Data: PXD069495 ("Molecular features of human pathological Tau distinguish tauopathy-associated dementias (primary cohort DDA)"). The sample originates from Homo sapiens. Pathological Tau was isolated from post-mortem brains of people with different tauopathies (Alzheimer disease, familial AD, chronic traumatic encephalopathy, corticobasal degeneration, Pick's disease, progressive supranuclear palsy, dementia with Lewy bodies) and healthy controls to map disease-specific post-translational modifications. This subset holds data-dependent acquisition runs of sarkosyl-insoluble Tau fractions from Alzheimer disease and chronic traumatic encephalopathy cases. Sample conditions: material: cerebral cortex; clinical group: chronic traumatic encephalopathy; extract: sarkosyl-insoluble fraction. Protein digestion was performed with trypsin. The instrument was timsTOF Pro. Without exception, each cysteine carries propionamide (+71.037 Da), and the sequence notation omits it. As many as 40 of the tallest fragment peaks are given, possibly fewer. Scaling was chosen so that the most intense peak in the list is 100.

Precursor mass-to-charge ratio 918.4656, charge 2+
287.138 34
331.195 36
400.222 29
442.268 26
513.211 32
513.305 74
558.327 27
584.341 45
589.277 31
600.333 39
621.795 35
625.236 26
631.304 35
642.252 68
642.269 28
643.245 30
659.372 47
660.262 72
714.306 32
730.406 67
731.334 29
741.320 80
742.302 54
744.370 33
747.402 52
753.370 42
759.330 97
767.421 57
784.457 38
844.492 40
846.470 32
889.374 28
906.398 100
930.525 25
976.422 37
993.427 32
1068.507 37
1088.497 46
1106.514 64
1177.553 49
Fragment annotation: 331.195 y3 +LAQ, 558.327 y5 +NL, 659.372 y6 +T, 730.406 y7 +A, 930.525 y9 +SL, 660.262 b5, 759.330 b6 +V, 906.398 b7 +F, 993.427 b8 +S, 1106.514 b9 +L, 1177.553 b10 +A, 513.211 b4-H2O, 642.252 b5-H2O, 741.320 b6-H2O, 742.302 b6-NH3, 889.374 b7-NH3, 1088.497 b9-H2O, 731.334 a6, 400.222 LATN internal, 442.268 TNLL internal
Assignment: EWTNEVFSLATNLLAQ
Confidence in the match: 0.99
Share of listed intensity explained: 56% | Bonds covered: 8 of 15 | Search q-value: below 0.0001 | Measured neutral mass: 1834.917 Da | Residues the ladder does not order: E1-E5, N12-L13, L14-Q16